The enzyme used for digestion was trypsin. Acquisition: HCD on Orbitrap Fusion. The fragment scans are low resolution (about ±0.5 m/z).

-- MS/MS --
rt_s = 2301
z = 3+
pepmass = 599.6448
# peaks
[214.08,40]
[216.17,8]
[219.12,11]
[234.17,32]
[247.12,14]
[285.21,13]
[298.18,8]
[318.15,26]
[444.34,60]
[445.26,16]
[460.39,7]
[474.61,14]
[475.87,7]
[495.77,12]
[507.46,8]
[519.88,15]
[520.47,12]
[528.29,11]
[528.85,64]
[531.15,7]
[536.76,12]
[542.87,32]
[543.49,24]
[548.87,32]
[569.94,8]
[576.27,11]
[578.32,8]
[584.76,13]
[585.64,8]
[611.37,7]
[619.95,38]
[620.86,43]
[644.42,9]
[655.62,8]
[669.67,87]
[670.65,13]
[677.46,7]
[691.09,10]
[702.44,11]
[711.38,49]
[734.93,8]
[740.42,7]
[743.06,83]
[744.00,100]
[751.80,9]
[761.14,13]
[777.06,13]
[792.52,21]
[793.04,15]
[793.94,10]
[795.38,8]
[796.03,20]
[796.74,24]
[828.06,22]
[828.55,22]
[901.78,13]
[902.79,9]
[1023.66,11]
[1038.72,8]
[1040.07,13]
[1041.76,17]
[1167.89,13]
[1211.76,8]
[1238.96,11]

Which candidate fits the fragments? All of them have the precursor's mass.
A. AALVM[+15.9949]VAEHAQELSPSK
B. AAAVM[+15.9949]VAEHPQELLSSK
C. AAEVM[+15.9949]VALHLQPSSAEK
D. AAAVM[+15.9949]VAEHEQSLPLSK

Candidate D: AAAVM[+15.9949]VAEHEQSLPLSK. Match counts for b and y ions: 3 for A, 14 for B, 2 for C and 18 for D.

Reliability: 99%
Explained peaks: 669.67 y12^2, 743.06 y13^2, 528.85 y14^3, 444.34 y4, 620.86 b12^2, 214.08 b3, 619.95 y11^2, 234.17 y2, 828.06 y15^2, 792.52 y14^2, 445.26 y4 isotope, 519.88 y9^2, 584.76 y10^2, 285.21 a4, 495.77 y13^3, 644.42 y6, 216.17 y2-H2O, 1038.72 y9, 460.39 b5, 677.46 b13^2